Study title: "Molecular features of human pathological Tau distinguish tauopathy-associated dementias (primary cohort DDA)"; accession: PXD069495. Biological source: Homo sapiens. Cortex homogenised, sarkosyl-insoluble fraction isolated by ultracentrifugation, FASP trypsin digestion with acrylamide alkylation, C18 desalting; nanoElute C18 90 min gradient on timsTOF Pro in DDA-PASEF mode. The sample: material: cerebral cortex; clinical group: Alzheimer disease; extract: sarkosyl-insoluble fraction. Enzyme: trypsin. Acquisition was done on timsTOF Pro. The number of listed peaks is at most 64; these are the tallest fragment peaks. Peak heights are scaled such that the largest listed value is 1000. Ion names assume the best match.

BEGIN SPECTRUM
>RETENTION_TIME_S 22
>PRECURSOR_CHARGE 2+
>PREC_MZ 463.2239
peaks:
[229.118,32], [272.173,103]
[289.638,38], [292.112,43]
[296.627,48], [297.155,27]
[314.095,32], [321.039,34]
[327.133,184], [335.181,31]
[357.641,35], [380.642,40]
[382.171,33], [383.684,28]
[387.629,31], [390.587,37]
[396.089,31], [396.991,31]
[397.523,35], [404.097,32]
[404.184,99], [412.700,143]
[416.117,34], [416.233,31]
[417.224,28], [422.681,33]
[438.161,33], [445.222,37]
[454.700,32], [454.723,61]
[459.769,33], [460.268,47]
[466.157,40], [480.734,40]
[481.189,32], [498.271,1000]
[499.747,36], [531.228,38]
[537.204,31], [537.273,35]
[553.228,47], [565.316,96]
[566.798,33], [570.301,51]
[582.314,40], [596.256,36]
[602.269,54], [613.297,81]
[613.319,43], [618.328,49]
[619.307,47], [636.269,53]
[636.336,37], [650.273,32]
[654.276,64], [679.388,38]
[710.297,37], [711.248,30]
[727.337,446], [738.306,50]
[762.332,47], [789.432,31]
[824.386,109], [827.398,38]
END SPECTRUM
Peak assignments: 272.173 y(2) +PR | 498.271 y(4) +PE | 613.297 y(5) +D | 727.337 y(6) +N | 824.386 y(7) +P | 412.700 y(7)++ | 654.276 b(6) | 404.184 y(7)-NH3++ | 636.269 b(6)-H2O | 327.133 internal PND | 553.228 internal PNDPE
Match: TPNDPEPR (98%)
PTMs: none
Molecular formula: C38H60N12O15
Monoisotopic mass: 924.4301 Da
Intensity explained: 53%
Backbone bonds with an ion: 5 of 7
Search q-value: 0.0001
Species: Homo sapiens
Precursor neutral mass: 924.433 Da
Residues whose order the peaks leave open: P5-E6, P7-R8